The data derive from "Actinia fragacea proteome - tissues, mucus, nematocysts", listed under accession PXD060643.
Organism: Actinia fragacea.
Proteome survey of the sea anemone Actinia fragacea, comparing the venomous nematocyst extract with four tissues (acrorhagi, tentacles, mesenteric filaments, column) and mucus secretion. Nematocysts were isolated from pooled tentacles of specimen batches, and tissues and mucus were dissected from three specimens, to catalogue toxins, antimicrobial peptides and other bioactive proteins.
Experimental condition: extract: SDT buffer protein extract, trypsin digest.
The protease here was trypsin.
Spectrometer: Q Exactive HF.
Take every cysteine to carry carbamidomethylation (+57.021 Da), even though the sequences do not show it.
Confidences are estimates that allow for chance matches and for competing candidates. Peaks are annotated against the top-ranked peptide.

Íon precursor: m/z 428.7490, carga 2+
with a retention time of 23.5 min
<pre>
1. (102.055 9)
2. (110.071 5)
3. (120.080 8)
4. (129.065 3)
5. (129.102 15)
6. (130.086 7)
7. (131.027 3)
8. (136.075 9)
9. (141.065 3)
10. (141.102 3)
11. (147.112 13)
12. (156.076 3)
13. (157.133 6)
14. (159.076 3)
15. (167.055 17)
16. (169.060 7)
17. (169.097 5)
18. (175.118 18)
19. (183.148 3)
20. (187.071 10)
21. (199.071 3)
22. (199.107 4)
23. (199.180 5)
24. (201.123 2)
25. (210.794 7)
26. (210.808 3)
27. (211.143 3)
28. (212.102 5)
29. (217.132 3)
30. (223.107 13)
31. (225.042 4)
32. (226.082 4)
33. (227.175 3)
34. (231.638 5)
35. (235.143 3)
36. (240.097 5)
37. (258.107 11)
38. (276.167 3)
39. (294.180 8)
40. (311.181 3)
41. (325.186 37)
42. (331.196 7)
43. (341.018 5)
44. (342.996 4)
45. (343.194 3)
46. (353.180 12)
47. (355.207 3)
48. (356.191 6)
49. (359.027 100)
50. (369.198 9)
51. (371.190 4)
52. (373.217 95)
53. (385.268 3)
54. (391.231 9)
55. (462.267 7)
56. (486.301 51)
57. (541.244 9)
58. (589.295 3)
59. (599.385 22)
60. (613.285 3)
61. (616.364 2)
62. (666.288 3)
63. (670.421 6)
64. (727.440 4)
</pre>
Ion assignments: 373.22 is y3 | 486.30 is y4 | 599.39 is y5 | 175.12 is y1 | 353.18 is b4-H2O | 258.11 is b3 | 187.07 is b2 | 102.06 is a1 | 169.06 is b2-H2O | 670.42 is y6 | 356.19 is y3-NH3 | 199.18 is int(II-CO) | 240.10 is b3-H2O | 727.44 is y7 | 371.19 is b4 | 199.11 is int(PT) | 343.19 is a4 | 355.21 is y3-H2O | 159.08 is a2 | 276.17 is y2 | 183.15 is int(IP-CO) | 235.14 is y4-NH3^2 | 227.18 is int(II) | 129.07 is int(GA) | 211.14 is int(IP)
Match: EGAIIPTR (99%)
Modified residues: none
Calculated mass: 855.4814 Da
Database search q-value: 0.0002
Precursor neutral mass: 855.483 Da